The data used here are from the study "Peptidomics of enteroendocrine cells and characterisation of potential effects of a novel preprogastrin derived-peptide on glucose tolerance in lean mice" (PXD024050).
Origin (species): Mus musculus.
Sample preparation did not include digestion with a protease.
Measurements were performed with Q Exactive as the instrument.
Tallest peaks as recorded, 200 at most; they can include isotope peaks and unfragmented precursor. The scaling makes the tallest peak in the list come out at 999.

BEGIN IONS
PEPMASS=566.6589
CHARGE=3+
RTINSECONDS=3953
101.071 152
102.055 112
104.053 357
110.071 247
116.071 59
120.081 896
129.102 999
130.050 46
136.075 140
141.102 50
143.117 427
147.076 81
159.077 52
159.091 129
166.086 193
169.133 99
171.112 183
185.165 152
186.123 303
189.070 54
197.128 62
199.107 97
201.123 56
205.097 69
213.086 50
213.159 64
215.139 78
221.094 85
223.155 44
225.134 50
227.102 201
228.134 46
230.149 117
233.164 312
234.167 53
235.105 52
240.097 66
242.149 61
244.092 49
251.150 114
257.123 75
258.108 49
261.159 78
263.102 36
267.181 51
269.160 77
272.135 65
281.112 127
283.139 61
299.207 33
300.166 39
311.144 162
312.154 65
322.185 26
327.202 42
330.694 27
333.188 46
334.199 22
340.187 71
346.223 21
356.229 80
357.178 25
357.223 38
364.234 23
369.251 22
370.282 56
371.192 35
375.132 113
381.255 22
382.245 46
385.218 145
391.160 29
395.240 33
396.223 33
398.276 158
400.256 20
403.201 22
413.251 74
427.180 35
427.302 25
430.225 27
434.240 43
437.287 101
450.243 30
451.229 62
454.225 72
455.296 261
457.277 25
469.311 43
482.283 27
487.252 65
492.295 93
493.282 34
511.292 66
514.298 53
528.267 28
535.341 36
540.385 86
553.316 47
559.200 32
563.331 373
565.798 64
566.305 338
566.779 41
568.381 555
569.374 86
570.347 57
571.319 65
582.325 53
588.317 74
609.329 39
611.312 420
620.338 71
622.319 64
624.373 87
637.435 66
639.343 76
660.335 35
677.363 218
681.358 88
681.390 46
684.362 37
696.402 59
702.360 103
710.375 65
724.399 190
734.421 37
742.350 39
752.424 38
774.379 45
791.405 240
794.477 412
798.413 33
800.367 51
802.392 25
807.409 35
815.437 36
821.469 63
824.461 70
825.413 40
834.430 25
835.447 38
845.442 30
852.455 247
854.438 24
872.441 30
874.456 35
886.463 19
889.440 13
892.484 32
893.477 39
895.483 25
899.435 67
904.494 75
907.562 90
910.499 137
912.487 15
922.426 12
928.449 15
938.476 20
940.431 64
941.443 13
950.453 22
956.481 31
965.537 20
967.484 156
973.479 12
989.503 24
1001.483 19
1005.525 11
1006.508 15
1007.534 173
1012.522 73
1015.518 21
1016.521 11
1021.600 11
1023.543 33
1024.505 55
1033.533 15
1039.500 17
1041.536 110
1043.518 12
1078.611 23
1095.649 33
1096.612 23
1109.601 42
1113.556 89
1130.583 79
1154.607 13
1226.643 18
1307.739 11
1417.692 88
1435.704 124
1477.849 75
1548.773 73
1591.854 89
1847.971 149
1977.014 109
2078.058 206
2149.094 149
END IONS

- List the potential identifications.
  AVGKVIPELNGKLTGMA (99%)

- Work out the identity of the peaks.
  102.06 → imm. E
104.05 → imm. M
143.12 → a2
171.11 → b2
221.09 → y2
228.13 → b3
299.21 → internal GKL
300.17 → internal NGK
340.19 → internal IPE
356.23 → b4
357.18 → internal ELN
398.28 → internal GKVI
400.26 → internal GKLT
403.20 → internal LTGM
413.25 → internal LNGK
427.30 → a5
437.29 → b5-H2O
455.30 → b5
540.39 → a6
568.38 → b6
620.34 → y6
639.34 → internal PELNGK
660.34 → y7-NH3
677.36 → y7
774.38 → y8-NH3
791.41 → y8
794.48 → b8
904.49 → y9
907.56 → b9
1015.52 → y10-H2O
1016.52 → y10-H2O M+1
1021.60 → b10
1033.53 → y10
1078.61 → b11
1113.56 → y11-NH3
1130.58 → y11
1226.64 → y12-NH3